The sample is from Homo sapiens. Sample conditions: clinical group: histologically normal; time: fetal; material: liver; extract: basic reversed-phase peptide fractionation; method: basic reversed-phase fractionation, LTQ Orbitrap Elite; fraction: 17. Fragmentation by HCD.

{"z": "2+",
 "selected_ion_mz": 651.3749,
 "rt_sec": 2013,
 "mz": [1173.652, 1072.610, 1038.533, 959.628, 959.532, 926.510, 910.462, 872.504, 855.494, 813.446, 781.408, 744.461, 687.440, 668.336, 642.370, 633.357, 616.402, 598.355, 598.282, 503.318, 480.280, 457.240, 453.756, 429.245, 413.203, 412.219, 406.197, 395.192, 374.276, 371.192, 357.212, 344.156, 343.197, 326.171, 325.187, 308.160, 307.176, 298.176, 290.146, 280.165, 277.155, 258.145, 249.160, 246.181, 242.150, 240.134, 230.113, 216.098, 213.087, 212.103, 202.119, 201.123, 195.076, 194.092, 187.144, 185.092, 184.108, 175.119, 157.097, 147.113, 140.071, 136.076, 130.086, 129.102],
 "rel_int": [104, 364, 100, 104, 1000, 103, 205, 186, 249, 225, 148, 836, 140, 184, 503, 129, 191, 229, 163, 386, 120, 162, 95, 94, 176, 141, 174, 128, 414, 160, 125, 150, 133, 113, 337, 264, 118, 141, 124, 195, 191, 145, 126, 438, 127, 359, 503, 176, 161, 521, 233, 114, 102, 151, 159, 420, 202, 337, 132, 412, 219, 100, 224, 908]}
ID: QTISQGAIEKVK
Est. probability: 99%
Other possibilities: -
Mods: none | Chemical formula: C56H100N16O19 | Calculated monoisotopic mass: 1300.7351 Da | Intensity explained: 59% | Residues whose order the peaks leave open: Q1-T2, S4-Q5
Peak annotations: y1-H2O 129.102, y1-NH3 130.086, y1 147.113, IS internal 201.123, a2 202.119, b2-H2O 212.103, b2-NH3 213.087, SQ internal 216.098, b2 230.113, EK-H2O internal 240.134, GAI internal 242.150, y2 246.181, EK internal 258.145, b3-H2O 325.187, b3-NH3 326.171, b3 343.197, SQGA internal 344.156, EKV internal 357.212, GAIE internal 371.192, y3 374.276, b4-H2O 412.219, b4-NH3 413.203, y9++ 480.280, y4 503.318, b6-NH3 598.282, y5 616.402, p-H2O++ 642.370, b7-H2O 668.336, y6 687.440, y7 744.461, y8-NH3 855.494, b9-H2O 910.462